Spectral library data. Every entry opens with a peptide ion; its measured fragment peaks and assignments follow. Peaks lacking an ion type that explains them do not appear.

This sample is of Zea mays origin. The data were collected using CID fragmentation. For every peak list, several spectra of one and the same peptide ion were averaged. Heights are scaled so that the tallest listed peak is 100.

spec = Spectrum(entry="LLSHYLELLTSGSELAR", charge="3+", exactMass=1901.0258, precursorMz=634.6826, data={488.274: (11, "y4"), 575.305: (20, "y5"), 583.328: (14, "b10-H2O++"), 614.318: (12, "b5"), 628.672: (21, "p-H2O+++"), 632.325: (69, "y6"), 719.358: (100, "y7"), 727.401: (19, "b6"), 820.405: (98, "y8"), 933.494: (16, "y9"), 969.527: (49, "b8"), 1082.610: (11, "b9")})
Match confidence: almost certain

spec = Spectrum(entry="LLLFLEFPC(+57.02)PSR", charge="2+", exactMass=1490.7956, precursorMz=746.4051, data={227.173: (14, "b2"), 340.253: (31, "b3"), 359.198: (11, "y3"), 459.327: (19, "a4"), 487.320: (28, "b4"), 503.279: (13, "internal-LFLE"), 572.411: (11, "a5"), 600.406: (10, "b5"), 616.278: (100, "y5"), 729.446: (15, "b6"), 763.342: (83, "y6"), 876.514: (8, "b7"), 892.383: (81, "y7"), 1005.467: (51, "y8"), 1152.536: (38, "y9"), 1265.626: (11, "y10"), 1266.617: (16, "y10 13C")})
Match confidence: almost certain